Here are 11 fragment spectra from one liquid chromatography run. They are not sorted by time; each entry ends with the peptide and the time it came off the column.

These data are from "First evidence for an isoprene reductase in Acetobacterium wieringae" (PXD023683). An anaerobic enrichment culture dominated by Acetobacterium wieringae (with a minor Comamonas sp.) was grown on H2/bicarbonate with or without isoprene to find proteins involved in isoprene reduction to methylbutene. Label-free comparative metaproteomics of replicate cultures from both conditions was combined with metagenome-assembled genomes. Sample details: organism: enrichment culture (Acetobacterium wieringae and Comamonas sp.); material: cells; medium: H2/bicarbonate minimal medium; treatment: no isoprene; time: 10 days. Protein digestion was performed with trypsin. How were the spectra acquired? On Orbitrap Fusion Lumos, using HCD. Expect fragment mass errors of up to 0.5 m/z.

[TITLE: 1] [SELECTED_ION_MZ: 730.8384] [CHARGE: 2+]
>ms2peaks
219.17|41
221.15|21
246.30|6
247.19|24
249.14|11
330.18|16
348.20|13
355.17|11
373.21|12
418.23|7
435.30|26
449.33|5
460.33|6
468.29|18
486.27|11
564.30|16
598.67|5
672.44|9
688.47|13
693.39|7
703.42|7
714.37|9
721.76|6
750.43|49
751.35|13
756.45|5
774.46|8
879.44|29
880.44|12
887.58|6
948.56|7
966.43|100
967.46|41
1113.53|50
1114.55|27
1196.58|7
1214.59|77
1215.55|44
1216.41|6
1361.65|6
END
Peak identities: 435.30: y3, 750.43: y6, 879.44: y7, 966.43: y8, 1113.53: y9, 1214.59: y10, 1361.65: y11, 247.19: b2, 348.20: b3, 418.23: y3-NH3, 948.56: y8-H2O, 1196.58: y10-H2O, 672.44: y11-H2O^2+, 330.18: b3-H2O, 219.17: a2, 564.30: y4 or b5-H2O, 721.76: precursor-H2O^2+, 751.35: y6 M+1, 880.44: y7 M+1, 967.46: y8 M+1, 1114.55: y9 M+1, 1215.55: y10 M+1
Proposed sequence: VFTFSEGEEPYR [very strong]
Elution time: 33.1 minutes

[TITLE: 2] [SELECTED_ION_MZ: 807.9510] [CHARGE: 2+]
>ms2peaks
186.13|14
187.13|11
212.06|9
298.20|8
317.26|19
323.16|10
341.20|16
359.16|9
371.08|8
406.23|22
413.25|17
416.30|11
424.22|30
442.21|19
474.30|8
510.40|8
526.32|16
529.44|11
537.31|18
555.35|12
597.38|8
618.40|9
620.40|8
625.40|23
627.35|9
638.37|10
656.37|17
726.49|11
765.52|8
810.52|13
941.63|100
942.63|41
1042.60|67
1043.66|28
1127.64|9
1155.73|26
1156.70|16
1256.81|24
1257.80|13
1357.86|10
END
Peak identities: 317.26: y3, 416.30: y4, 529.44: y5, 941.63: y9, 1042.60: y10, 1155.73: y11, 1256.81: y12, 1357.86: y13, 187.13: b2, 359.16: b4, 627.35: y6-NH3, 341.20: b4-H2O, 442.21: b5-H2O, 555.35: b6-H2O, 656.37: b7-H2O, 942.63: y9 M+1, 1043.66: y10 M+1, 1156.70: y11 M+1, 1257.80: y12 M+1
Proposed sequence: EGATTLTPSLDLVGKI [very strong]
Elution time: 39.5 minutes

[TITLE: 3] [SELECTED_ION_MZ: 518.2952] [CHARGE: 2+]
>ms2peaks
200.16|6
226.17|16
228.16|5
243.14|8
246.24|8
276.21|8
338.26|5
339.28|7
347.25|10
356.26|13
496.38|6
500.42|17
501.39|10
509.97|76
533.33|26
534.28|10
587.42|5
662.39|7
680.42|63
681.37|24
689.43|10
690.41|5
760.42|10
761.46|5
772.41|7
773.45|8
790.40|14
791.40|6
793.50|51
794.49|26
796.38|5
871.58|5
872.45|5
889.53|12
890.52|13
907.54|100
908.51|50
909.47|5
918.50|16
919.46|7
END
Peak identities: 246.24: y2, 347.25: y3, 533.33: y5, 680.42: y6, 793.50: y7, 907.54: y8, 243.14: b2, 356.26: b3, 689.43: b6, 790.40: b7, 889.53: b8, 228.16: y2-H2O, 662.39: y6-H2O, 890.52: y8-NH3, 226.17: b2-NH3, 338.26: b3-H2O, 339.28: b3-NH3, 772.41: b7-H2O, 773.45: b7-NH3, 871.58: b8-H2O, 872.45: b8-NH3, 534.28: y5 M+1, 681.37: y6 M+1, 690.41: b6 M+1, 791.40: b7 M+1, 794.49: y7 M+1, 908.51: y8 M+1
Proposed sequence: KNIFGETVK [very strong]
Elution time: 27.5 minutes

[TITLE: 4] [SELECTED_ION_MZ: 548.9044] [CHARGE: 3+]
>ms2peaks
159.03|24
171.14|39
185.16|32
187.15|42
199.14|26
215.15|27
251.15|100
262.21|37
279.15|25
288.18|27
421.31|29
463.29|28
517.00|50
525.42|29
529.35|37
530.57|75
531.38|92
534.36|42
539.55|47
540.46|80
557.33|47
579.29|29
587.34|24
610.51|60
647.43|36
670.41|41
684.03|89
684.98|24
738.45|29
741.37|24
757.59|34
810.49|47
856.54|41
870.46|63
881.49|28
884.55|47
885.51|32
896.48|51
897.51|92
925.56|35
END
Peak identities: 262.21: y2, 741.37: y6, 870.46: y7, 610.51: y10^2+, 684.03: y11^2+, 757.59: y12^2+, 279.15: b2, 587.34: y5-NH3, 251.15: a2
Proposed sequence: MFFGEYEHNIDDK [very strong]
Elution time: 32.3 minutes

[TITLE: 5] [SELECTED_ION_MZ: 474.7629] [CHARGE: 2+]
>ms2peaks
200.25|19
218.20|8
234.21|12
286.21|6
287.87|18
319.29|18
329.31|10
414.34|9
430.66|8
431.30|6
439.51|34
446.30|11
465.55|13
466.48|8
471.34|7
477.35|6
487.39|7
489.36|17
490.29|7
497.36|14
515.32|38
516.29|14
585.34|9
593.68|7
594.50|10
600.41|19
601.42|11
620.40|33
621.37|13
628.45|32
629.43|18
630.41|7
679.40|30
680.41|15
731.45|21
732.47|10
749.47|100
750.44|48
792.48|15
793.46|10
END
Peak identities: 218.20: y2, 319.29: y3, 489.36: y5, 620.40: y6, 749.47: y7, 439.51: y8^2+, 200.25: b2, 329.31: b3, 630.41: b6, 731.45: b7, 414.34: y4-H2O, 471.34: y5-H2O, 490.29: y5 M+1, 621.37: y6 M+1, 750.44: y7 M+1
Proposed sequence: AKEMGITAK [very strong]
Elution time: 22.6 minutes

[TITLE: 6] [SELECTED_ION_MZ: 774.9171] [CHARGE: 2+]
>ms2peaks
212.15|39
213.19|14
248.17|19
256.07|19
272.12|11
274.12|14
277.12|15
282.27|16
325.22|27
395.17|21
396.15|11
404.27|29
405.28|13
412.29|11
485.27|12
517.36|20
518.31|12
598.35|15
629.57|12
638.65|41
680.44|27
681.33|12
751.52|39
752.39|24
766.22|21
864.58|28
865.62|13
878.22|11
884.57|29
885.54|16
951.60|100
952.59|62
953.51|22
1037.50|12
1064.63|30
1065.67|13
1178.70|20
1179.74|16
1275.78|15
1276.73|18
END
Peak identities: 248.17: y2, 404.27: y4, 517.36: y5, 680.44: y6, 751.52: y7, 864.58: y8, 951.60: y9, 1064.63: y10, 1178.70: y11, 1275.78: y12, 638.65: y12^2+, 274.12: b3, 485.27: b5, 598.35: b6, 629.57: y12-H2O^2+, 256.07: b3-H2O, 766.22: precursor-H2O^2+, 681.33: y6 M+1, 752.39: y7 M+1, 865.62: y8 M+1, 952.59: y9 M+1, 1065.67: y10 M+1, 1179.74: y11 M+1
Proposed sequence: ASDPNISLAYIGVTK [very strong]
Elution time: 35.9 minutes

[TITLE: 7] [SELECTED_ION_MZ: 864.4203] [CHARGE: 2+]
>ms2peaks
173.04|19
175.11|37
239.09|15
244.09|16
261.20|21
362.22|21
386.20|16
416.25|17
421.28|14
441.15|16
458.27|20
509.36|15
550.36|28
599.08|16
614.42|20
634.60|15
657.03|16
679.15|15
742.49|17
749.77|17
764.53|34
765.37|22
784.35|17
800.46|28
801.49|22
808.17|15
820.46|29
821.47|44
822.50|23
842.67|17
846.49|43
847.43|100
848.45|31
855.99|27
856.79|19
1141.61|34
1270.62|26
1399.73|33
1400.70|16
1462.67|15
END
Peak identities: 261.20: y2, 362.22: y3, 550.36: y5, 1141.61: y10, 1270.62: y11, 1399.73: y12, 764.53: y13^2+, 458.27: b4, 244.09: y2-NH3, 441.15: b4-NH3, 173.04: a2, 1400.70: y12 M+1
Proposed sequence: SLKEEGYEIESTTNK [very strong]
Elution time: 27.0 minutes

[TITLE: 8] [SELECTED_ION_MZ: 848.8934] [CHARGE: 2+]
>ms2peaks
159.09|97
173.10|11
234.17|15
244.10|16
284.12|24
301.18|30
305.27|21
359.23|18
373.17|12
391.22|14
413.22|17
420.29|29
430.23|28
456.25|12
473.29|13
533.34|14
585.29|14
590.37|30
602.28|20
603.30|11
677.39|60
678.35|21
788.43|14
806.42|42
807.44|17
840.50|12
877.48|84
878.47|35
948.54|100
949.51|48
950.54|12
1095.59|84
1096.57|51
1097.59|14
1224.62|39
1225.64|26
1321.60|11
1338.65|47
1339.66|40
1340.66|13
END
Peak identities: 234.17: y2, 305.27: y3, 420.29: y4, 533.34: y5, 590.37: y6, 677.39: y7, 806.42: y8, 877.48: y9, 948.54: y10, 1095.59: y11, 1224.62: y12, 1338.65: y13, 173.10: b2, 359.23: b3, 473.29: b4, 602.28: b5, 788.43: y8-H2O, 430.23: y9-H2O^2+, 1321.60: y13-NH3, 456.25: b4-NH3, 585.29: b5-NH3, 159.09: Imm-W, 678.35: y7 M+1, 807.44: y8 M+1, 878.47: y9 M+1, 949.51: y10 M+1, 1096.57: y11 M+1, 1225.64: y12 M+1, 1339.66: y13 M+1
Proposed sequence: TAWNEFAAESGLDASK [very strong]
Elution time: 35.1 minutes

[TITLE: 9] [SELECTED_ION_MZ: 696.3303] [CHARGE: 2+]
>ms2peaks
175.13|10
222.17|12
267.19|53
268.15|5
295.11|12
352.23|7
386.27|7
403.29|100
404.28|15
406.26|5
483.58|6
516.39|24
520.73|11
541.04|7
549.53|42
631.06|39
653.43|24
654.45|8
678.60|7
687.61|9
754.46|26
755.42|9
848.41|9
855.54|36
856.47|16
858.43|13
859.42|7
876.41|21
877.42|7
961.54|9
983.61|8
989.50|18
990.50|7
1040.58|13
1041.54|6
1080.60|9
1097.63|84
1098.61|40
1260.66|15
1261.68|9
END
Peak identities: 175.13: y1, 403.29: y3, 516.39: y4, 653.43: y5, 754.46: y6, 855.54: y7, 983.61: y8, 1040.58: y9, 520.73: y9^2+, 1097.63: y10, 549.53: y10^2+, 1260.66: y11, 631.06: y11^2+, 295.11: b2, 352.23: b3, 876.41: b8, 989.50: b9, 386.27: y3-NH3, 1080.60: y10-NH3, 858.43: b8-H2O, 267.19: a2, 848.41: a8, 961.54: a9, 687.61: precursor-H2O^2+, 404.28: y3 M+1, 654.45: y5 M+1, 755.42: y6 M+1, 856.47: y7 M+1, 877.42: b8 M+1, 990.50: b9 M+1, 1041.54: y9 M+1, 1098.61: y10 M+1, 1261.68: y11 M+1
Proposed sequence: MYGGQTTHIPMR [very strong]
Elution time: 27.1 minutes

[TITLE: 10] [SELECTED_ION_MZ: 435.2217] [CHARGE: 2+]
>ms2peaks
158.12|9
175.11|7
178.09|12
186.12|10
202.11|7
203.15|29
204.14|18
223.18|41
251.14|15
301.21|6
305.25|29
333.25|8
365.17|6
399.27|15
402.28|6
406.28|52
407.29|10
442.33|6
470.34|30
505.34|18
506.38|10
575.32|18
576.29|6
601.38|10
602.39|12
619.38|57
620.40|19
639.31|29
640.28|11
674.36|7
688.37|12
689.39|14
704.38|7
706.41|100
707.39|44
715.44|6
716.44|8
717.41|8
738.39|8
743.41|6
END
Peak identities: 204.14: y2, 305.25: y3, 406.28: y4, 505.34: y5, 619.38: y6, 706.41: y7, 251.14: b2, 365.17: b3, 186.12: y2-H2O, 601.38: y6-H2O, 602.39: y6-NH3, 301.21: y6-H2O^2+, 688.37: y7-H2O, 689.39: y7-NH3, 223.18: a2, 407.29: y4 M+1, 620.40: y6 M+1, 707.39: y7 M+1
Proposed sequence: YSNVTTGK [very strong]
Elution time: 20.9 minutes

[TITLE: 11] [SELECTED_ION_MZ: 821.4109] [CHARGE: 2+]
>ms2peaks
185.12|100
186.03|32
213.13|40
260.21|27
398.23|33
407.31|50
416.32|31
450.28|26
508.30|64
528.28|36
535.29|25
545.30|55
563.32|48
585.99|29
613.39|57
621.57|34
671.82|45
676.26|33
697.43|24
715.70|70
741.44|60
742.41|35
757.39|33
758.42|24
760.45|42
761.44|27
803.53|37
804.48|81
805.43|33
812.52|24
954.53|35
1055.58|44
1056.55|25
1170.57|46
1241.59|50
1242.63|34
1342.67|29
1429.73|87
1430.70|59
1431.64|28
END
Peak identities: 450.28: y4, 613.39: y5, 760.45: y6, 954.53: y8, 1055.58: y9, 528.28: y9^2+, 1170.57: y10, 585.99: y10^2+, 1241.59: y11, 621.57: y11^2+, 1342.67: y12, 671.82: y12^2+, 1429.73: y13, 715.70: y13^2+, 213.13: b2, 185.12: a2, 812.52: precursor-H2O^2+, 1056.55: y9 M+1, 1242.63: y11 M+1, 1430.70: y13 M+1
Proposed sequence: LVSTADTGHFYTTTK [very strong]
Elution time: 27.6 minutes